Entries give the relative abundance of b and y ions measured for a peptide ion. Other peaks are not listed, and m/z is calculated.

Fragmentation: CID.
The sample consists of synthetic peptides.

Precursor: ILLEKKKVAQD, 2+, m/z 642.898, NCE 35
	227.175 <13%> "b2+"
	262.103 <5%> "y2+"
	333.140 <4%> "y3+"
	340.259 <5%> "b3+"
	408.751 <4%> "y7++"
	427.297 <2%> "b7++"
	432.209 <5%> "y4+"
	469.302 <8%> "b4+"
	473.272 <5%> "y8++"
	476.831 <6%> "b8++"
	512.350 <6%> "b9++"
	529.814 <52%> "y9++"
	560.304 <18%> "y5+"
	576.379 <100%> "b10++"
	586.356 <42%> "y10++"
	597.397 <11%> "b5+"
	688.399 <21%> "y6+"
	725.492 <7%> "b6+"
	816.494 <24%> "y7+"
	853.587 <9%> "b7+"
	945.536 <12%> "y8+"
	952.655 <11%> "b8+"
	1023.693 <15%> "b9+"
	1058.620 <19%> "y9+"

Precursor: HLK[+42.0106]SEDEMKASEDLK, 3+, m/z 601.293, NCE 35
	251.150 <4%> "b2+"
	260.197 <23%> "y2+"
	375.224 <2%> "y3+"
	395.719 <2%> "y7++"
	421.256 <2%> "b3+"
	461.239 <7%> "y8++"
	525.760 <5%> "y9++"
	583.274 <11%> "y10++"
	591.298 <6%> "y5+"
	606.290 <2%> "b10++"
	637.330 <4%> "b5+"
	649.806 <3%> "b11++"
	662.336 <13%> "y6+"
	691.311 <3%> "y12++"
	714.327 <2%> "b12++"
	752.357 <9%> "b6+"
	771.841 <100%> "b13++"
	776.364 <11%> "y13++"
	790.430 <3%> "y7+"
	828.383 <4%> "b14++"
	832.906 <10%> "y14++"
	881.400 <12%> "b7+"
	1012.440 <12%> "b8+"

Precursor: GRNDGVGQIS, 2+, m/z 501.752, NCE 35
	219.134 <9%> "y2+"
	347.193 <1%> "y3+"
	392.688 <8%> "b8++"
	404.214 <7%> "y4+"
	443.200 <2%> "b4+"
	449.230 <100%> "b9++"
	473.241 <11%> "y9++"
	599.290 <18%> "b6+"
	656.311 <3%> "b7+"
	784.370 <24%> "b8+"
	897.454 <1%> "b9+"

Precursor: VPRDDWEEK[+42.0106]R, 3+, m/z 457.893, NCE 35
	173.116 <2%> "y2++"
	175.119 <6%> "y1+"
	197.128 <1%> "b2+"
	237.637 <3%> "y3++"
	292.145 <7%> "b5++"
	302.158 <6%> "y4++"
	345.224 <21%> "y2+"
	353.230 <1%> "b3+"
	385.185 <47%> "b6++"
	395.198 <10%> "y5++"
	449.706 <80%> "b7++"
	452.712 <1%> "y6++"
	468.257 <2%> "b4+"
	474.267 <94%> "y3+"
	514.228 <16%> "b8++"
	583.283 <14%> "b5+"
	588.276 <12%> "y8++"
	599.280 <6%> "b9++"
	603.310 <39%> "y4+"
	636.802 <100%> "y9++"
	769.363 <20%> "b6+"
	789.389 <4%> "y5+"
	898.405 <4%> "b7+"

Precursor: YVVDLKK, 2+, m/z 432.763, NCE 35
	147.113 <2%> "y1+"
	263.139 <31%> "b2+"
	275.208 <1%> "y2+"
	301.697 <1%> "y5++"
	351.231 <2%> "y6++"
	359.710 <2%> "b6++"
	362.207 <2%> "b3+"
	388.292 <10%> "y3+"
	477.234 <4%> "b4+"
	503.319 <12%> "y4+"
	590.318 <3%> "b5+"
	602.387 <100%> "y5+"
	701.456 <6%> "y6+"
	718.413 <1%> "b6+"